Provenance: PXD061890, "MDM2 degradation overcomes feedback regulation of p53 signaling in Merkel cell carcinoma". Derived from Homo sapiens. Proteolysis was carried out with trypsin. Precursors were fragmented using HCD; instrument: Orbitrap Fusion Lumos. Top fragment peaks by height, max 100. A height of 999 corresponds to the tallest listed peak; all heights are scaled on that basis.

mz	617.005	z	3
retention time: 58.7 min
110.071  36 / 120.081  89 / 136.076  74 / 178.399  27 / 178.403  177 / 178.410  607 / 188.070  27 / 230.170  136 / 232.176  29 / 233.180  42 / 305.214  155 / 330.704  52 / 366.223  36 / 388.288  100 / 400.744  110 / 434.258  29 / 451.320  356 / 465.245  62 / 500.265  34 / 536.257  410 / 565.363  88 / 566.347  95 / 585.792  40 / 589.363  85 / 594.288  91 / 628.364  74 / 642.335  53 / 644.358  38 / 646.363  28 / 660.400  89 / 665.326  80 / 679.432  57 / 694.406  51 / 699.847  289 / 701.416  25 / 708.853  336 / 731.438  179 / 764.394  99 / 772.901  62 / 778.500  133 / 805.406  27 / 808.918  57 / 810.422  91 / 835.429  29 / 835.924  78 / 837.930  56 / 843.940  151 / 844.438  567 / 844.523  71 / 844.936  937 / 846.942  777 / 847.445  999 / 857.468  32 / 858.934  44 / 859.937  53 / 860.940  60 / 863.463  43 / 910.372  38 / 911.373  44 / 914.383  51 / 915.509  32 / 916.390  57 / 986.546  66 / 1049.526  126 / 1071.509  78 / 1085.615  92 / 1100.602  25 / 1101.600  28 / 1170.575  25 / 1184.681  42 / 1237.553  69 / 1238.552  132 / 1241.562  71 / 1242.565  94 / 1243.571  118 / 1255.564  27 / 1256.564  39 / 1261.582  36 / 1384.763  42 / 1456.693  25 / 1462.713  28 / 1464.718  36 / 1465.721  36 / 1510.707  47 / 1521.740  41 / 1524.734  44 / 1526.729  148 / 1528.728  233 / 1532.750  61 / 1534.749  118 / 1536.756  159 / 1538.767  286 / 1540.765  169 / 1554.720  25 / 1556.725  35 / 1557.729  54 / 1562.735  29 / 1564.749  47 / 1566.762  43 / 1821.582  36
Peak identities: 451.32 -> y1, 305.21 -> tag ion, 778.50 -> y4, 764.39 -> b4, 566.35 -> y2, 1085.62 -> y7, 594.29 -> b2, 665.33 -> b3, 1071.51 -> b7, 628.36 -> y9++, 986.55 -> y6, 465.25 -> b1, 679.43 -> y3, 863.46 -> b5, 1384.76 -> y10, 1184.68 -> y8, 915.51 -> y5, 1170.58 -> b8
Match: [TMTpro]-C[Carbamidomethyl]EAVVADVLDK[TMTpro] with a sodium ion in place of a proton (+21.982 Da); the site is not settled
P(correct): 0.40
Also possible: something else (0.60)